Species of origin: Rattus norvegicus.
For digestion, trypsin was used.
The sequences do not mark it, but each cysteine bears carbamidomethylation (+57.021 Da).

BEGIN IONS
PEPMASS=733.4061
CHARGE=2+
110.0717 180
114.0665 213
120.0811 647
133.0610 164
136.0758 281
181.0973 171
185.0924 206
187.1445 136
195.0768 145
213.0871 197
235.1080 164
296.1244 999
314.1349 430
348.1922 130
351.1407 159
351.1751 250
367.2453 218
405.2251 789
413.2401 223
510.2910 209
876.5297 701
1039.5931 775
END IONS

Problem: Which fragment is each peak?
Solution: Y immonium = 136.0758 | a2 = 185.0924 | b2-H2O = 195.0768 | b2 = 213.0871 | b3-H2O = 296.1244 | b3 = 314.1349 | internal PLR = 367.2453 | y4 = 413.2401 | y5 = 510.2910 | y8 = 876.5297 | y9 = 1039.5931

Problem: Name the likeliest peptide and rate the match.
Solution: DPTIYPLRPPPSL
Est. probability: 0.99
Competing matches: nothing close

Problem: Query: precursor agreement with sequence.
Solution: Compared with the calculated m/z (733.4061), the error amounts to 0.0 ppm.

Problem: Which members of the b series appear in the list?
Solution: b2 and b3.

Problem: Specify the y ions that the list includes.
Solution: y4, y5, y8 and y9.

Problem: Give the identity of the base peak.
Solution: m/z 296.1244, ion b3-H2O, the first 3 residues (DPT), charge 1+ after loss of water.